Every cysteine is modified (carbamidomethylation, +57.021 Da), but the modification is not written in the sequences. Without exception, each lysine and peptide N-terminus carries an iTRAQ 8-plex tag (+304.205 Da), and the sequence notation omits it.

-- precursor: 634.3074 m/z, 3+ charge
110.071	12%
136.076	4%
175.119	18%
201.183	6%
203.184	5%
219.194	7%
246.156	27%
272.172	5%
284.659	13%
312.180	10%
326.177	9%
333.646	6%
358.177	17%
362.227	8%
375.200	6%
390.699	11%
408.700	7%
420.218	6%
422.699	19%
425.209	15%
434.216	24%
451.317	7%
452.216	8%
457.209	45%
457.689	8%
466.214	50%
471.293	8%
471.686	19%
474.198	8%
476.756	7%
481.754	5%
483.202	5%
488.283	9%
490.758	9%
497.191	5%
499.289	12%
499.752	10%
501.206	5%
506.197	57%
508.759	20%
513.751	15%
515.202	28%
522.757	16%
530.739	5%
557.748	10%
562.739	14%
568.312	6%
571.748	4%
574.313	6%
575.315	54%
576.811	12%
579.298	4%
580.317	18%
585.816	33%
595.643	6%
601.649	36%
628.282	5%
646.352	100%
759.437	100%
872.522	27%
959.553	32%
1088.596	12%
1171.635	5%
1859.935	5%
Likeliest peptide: GHS[Phospho]M[Oxidation]ESILASIEAR, probability 99%
Mods: phosphorylation on S3 and oxidation on M4 | Elemental formula: C69[13C]7H130N22[15N]O29PS | Precursor error: -3.4 ppm | Observed mass: 1899.900 Da | Order not shown by the fragments: G1-H2
Fragment annotation:
110.071  H immonium
175.119  y1
246.156  y2
284.659  b3-H3PO4 2+
333.646  b3 2+
358.177  y3-NH3
375.200  y3
422.699  b5-H3PO4 2+
466.214  b6-H3PO4 2+
471.293  a2
471.686  b5 2+
488.283  y4
499.289  b2
506.197  b6-H2O 2+
515.202  b6 2+
522.757  b7-H3PO4 2+
562.739  b7-H2O 2+
568.312  b3-H3PO4
571.748  b7 2+
575.315  y5
579.298  b8-H3PO4 2+
601.649  prec-H3PO4 3+
628.282  b8 2+
646.352  y6
759.437  y7
872.522  y8
959.553  y9
1088.596  y10
1171.635  y11-CH4SO

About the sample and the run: Taxon: Phaeodactylum tricornutum. Experimental condition: material: cells; fraction: fraction 2. For these measurements the instrument was LTQ Orbitrap Velos.